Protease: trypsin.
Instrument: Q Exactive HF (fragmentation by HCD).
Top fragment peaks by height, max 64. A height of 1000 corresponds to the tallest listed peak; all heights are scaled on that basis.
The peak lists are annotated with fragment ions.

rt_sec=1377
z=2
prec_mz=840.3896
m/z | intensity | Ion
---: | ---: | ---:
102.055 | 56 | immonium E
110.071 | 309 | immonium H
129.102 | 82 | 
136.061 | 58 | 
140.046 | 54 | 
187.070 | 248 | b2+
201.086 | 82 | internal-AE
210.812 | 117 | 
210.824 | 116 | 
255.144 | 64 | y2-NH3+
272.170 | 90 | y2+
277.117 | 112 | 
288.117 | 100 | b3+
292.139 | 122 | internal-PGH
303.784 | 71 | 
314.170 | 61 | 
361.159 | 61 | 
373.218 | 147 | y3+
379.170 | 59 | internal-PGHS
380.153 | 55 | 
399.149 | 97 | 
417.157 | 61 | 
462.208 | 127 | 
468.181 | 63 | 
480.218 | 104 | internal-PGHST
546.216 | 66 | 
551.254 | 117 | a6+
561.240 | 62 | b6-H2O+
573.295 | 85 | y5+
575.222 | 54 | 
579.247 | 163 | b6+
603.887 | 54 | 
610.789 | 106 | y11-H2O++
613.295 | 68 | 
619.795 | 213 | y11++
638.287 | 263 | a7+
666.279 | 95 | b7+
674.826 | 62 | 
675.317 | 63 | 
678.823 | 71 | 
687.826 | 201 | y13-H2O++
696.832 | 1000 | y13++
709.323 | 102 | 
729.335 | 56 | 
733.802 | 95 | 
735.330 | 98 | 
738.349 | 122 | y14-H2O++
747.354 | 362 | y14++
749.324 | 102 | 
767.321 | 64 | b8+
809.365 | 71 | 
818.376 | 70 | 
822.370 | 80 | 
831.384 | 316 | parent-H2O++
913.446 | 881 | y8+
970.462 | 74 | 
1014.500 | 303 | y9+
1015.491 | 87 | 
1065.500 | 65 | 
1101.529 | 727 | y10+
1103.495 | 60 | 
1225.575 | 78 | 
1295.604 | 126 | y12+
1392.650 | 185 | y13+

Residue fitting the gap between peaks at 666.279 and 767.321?
The spacing of 101.042 matches threonine (T), whose residue mass is 101.048.

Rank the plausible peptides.
GETPGHSTPGWAETPR [very high]

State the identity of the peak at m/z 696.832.
The ion y13++ accounts for m/z 696.832: the last 13 residues (PGHSTPGWAETPR), charge 2+.

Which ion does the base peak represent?
m/z 696.832 is y13++: the last 13 residues (PGHSTPGWAETPR), charge 2+.